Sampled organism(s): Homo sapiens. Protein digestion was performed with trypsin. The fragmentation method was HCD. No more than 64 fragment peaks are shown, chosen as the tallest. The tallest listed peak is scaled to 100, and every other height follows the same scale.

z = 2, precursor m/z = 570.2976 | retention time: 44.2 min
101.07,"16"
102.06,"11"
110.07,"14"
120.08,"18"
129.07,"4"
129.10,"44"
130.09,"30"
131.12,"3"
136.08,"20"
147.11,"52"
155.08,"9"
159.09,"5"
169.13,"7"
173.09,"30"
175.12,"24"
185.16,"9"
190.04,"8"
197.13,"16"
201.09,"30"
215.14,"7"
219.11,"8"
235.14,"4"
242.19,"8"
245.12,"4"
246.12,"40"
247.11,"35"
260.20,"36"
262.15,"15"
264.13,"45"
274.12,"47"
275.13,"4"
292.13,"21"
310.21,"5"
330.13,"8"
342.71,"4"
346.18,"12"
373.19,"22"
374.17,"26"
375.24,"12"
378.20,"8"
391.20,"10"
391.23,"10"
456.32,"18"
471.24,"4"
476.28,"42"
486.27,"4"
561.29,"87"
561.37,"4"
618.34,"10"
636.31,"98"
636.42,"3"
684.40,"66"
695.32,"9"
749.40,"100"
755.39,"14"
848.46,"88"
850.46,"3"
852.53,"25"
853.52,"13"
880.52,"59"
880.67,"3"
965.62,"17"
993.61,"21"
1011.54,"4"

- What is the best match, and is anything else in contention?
  * QYVLC(+57.02)TLSR [0.99]

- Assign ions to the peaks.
  - 749.40: y6+
- 636.31: y5+
- 848.46: y7+
- 561.29: parent-H2O++
- 274.12: b2-H2O+
- 264.13: a2+
- 476.28: y4+
- 374.17: b3-NH3+
- 175.12: y1+
- 373.19: b3-H2O+
- 292.13: b2+
- 136.08: imm(Y)
- 101.07: a1+
- 197.13: internal-TL-H2O
- 262.15: y2+
- 375.24: y3+
- 391.20: b3+
- 215.14: internal-TL
- 486.27: b4-H2O+
- 245.12: y2-NH3+
- 1011.54: y8+

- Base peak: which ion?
  You are looking at y6+ at m/z 749.40, which corresponds to the last 6 residues (LCTLSR), charge 1+.

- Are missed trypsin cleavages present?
  Count: 0.

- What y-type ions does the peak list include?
  y1, y2, y3, y4, y5, y6, y7 and y8.

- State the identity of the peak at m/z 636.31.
  At m/z 636.31 the ion is y5+, which denotes the last 5 residues (CTLSR), charge 1+.